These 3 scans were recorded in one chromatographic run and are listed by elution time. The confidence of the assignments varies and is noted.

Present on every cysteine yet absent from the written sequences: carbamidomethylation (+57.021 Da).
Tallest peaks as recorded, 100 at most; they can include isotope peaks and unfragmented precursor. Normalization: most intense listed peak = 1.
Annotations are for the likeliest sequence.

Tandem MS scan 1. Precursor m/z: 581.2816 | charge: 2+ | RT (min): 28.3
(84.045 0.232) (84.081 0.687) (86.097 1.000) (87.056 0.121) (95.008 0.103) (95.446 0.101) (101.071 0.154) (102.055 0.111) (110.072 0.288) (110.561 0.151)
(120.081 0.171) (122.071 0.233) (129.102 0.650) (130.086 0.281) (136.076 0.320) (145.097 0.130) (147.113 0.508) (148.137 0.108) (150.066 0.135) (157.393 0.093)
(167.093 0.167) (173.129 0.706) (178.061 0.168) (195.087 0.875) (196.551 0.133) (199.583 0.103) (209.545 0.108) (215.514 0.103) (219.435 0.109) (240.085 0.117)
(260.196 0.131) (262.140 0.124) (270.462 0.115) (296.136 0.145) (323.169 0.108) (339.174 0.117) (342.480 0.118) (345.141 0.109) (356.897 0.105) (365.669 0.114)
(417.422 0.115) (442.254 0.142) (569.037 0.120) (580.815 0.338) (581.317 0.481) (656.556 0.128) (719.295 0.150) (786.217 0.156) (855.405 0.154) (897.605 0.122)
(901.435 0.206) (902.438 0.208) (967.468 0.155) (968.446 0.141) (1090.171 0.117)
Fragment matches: y_1 +K 147.113 | y_2 +D 262.140 | y_8 967.468 | b_2 +GH 195.087 | b_3 +T 296.136 | y_1-H2O 129.102 | y_1-NH3 130.086 | a_2 167.093 | internal TDQ 345.141 | imm Q-NH3 84.045 | imm K-NH3 84.081 | imm L/I 86.097 | imm Q 101.071 | imm H 110.072 | imm F 120.081
Top hit: GHTFTDQLDK
Estimated confidence: fairly high
Calculated monoisotopic mass: 1160.5462 Da
Share of listed intensity explained: 46%
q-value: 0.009
Residues the ladder does not order: G1-H2, F4-L8

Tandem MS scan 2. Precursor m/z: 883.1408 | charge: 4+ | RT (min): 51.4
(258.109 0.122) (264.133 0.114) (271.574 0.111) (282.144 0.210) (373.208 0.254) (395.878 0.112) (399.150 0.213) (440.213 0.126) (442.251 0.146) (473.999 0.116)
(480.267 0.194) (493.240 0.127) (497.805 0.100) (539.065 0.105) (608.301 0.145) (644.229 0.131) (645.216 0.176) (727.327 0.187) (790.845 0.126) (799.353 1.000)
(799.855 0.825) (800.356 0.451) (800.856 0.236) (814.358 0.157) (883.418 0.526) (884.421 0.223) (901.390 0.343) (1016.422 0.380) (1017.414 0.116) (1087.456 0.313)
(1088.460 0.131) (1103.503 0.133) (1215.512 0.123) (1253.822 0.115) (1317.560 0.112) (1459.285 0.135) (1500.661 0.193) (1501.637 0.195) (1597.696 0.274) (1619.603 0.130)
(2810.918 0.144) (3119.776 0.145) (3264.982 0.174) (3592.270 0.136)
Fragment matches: y_4 480.267 | y_6 +SC 727.327 | y_7 +S 814.358 | y_8 +S 901.390 | y_9 +D 1016.422 | y_10 +A 1087.456 | y_11 +Q 1215.512 | y_14 +PST 1500.661 | y_15 +P 1597.696 | y_15^2 799.353 | b_2 +QE 258.109 | y_15-NH3^2 790.845 | b_4-NH3 399.150 | b_6-H2O 644.229 | b_6-NH3 645.216 | b_14-H2O 1501.637 | internal SPP-H2O 264.133 | internal SPP 282.144 | internal PPSSA 440.213 | y_15^2+i 799.855 | y_15^2+2i 800.356 | y_15^2+3i 800.856 | y_10+i 1088.460
Top hit: QETGMDYKPGMSPPSSAPAPPSTQADSSSCPHAR
Estimated confidence: fairly high
Calculated monoisotopic mass: 3528.5344 Da
Share of listed intensity explained: 65%
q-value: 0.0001
Residues the ladder does not order: Q1-E2, T3-A19, P21-T23, S29-C30, P31-R34

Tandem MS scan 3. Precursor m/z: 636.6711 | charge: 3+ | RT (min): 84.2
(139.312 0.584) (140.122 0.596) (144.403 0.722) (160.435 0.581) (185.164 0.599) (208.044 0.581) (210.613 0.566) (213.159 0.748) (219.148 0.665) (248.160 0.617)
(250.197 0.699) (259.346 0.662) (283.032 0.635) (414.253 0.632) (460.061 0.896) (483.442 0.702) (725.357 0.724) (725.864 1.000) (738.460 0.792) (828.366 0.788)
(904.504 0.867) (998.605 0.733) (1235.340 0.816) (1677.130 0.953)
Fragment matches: y_2 +TK 248.160 | y_12^2 725.357 | b_2 +VL 213.159 | a_2 185.164 | y_12^2+i 725.864
Top hit: VLFVPYALHDRDAYTK
Estimated confidence: low

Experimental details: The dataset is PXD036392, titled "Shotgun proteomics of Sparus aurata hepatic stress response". The analysed material came from Sparus aurata. Liver proteins extracted in urea/thiourea/CHAPS, cleaned up, SP3 digestion with Trypsin/LysC; 500 ng peptides on nanoLC (50 cm C18 EASY-Spray) coupled to Q Exactive, positive-mode DDA top-10 HCD, label-free. The sample: material: liver; trial: overcrowding; time: 54 days. Digest: trypsin. Spectra from Q Exactive.